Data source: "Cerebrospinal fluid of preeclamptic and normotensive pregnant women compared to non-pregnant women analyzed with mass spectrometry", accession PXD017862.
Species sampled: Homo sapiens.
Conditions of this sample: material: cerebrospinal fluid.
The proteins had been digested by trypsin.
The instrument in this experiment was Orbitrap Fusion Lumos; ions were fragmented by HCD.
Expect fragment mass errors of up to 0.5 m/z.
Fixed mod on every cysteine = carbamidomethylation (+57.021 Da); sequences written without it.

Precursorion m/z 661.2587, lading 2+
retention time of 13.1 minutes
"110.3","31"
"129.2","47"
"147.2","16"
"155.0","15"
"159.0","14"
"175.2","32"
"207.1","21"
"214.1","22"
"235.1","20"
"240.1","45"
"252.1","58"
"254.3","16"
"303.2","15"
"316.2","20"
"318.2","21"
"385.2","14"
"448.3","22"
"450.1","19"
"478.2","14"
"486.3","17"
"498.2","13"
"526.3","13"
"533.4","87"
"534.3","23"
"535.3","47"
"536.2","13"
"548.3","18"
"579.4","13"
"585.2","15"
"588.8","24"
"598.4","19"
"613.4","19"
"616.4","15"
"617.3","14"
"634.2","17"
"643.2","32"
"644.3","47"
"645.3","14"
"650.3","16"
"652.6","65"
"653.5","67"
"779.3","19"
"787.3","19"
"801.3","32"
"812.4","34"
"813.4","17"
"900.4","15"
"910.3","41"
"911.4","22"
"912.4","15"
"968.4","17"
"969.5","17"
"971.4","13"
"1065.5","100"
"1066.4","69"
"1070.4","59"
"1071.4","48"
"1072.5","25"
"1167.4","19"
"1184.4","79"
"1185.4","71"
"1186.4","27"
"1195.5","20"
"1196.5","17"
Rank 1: HNCMEN(+0.98)SICR
Conf.: 99%
Mods: deamidation on N6 | Elemental formula: C49H80N18O19S3 | Precursor mass error: +1.5 ppm | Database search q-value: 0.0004 | Organism: Homo sapiens | Measured neutral mass: 1320.503 Da | Residues whose order the peaks leave open: I8-C9
Peak assignments: y1 (175.2) | b2-NH3 (235.1) | b2 (252.1) | y2-NH3 (318.2) | y3 (448.3) | y4 (535.3) | y4 M+1 (536.2) | y5 (650.3) | parent-H2O²⁺ (652.6) | y6 (779.3) | b6 (787.3) | y7 (910.3) | y7 M+1 (911.4) | y8 (1070.4) | y8 M+1 (1071.4) | y9-NH3 (1167.4) | y9 (1184.4) | y9 M+1 (1185.4)